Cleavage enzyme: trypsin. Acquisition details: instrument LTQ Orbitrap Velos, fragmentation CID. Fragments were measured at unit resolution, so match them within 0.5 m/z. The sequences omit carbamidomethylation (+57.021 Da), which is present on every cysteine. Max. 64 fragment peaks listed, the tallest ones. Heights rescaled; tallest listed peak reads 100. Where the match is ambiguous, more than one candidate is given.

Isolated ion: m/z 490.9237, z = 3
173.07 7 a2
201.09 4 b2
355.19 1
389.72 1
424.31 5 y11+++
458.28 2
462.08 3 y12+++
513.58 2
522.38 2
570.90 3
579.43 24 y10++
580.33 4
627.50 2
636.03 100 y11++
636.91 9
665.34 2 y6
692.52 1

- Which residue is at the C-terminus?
  K = lysine.

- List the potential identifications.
  SLLNQHICAVMGK [high]

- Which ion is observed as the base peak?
  Assignment for m/z 636.03: y11++, i.e. the last 11 residues (LNQHICAVMGK), charge 2+.

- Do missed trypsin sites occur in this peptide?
  Count: 0.